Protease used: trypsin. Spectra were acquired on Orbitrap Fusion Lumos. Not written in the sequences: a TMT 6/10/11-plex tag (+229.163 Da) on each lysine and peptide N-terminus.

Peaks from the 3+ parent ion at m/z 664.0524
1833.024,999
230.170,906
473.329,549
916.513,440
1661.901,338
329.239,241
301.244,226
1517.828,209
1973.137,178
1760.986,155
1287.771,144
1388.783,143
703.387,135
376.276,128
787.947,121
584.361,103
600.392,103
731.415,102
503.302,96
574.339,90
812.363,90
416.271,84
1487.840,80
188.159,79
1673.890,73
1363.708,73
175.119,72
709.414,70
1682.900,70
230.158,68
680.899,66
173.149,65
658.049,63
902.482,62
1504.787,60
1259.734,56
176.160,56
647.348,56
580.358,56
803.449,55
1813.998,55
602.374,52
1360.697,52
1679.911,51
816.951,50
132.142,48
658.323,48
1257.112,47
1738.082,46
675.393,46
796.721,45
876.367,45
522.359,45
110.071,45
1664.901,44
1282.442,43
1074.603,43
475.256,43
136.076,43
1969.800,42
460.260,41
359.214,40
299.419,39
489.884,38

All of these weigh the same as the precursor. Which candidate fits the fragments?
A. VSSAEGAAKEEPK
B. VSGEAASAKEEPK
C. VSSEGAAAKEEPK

VSSAEGAAKEEPK (A). Matched b and y fragment ions: 18 for A, 13 for B and 15 for C.

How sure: very high, 99%
Interpreted peaks:
230.170,cleaved tag
301.244,a1
329.239,b1
376.276,y1
416.271,b2
473.329,y2
503.302,b3
574.339,b4
580.358,y6^2+
584.361,y3-H2O
602.374,y3
658.049,prec-H2O^3+
675.393,a5
703.387,b5
731.415,y4
787.947,y11^2+
902.482,b8
1259.734,b9
1287.771,y8
1388.783,b10
1487.840,y10
1517.828,b11
1661.901,y12